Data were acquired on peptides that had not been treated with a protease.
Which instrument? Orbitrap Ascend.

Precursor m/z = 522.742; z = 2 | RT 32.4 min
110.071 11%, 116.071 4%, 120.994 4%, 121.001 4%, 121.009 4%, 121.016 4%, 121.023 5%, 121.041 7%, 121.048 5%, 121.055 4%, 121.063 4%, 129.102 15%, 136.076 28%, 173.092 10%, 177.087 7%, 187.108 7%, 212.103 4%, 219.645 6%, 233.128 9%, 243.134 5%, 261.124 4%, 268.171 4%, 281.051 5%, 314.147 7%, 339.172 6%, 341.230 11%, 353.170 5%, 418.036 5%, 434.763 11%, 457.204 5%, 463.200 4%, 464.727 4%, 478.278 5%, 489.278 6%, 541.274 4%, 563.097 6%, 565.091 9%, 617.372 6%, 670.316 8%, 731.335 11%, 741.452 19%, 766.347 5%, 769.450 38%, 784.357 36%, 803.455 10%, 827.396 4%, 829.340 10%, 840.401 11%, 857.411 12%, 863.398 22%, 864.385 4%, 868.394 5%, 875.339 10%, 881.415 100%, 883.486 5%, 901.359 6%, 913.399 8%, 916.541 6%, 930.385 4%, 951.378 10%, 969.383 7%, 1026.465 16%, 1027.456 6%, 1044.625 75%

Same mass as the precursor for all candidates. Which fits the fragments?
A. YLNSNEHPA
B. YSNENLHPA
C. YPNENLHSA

Result: C, YPNENLHSA.

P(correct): 99%
Peak labels: 881.415 y8; 784.357 y7; 136.076 immonium Y; 863.398 y8-H2O; 840.401 a7; 110.071 immonium H; 731.335 b6; 233.128 a2; 670.316 y6; 177.087 y2; 314.147 y3; 766.347 y7-H2O; 868.394 b7; 541.274 y5; 864.385 y8-NH3; 261.124 b2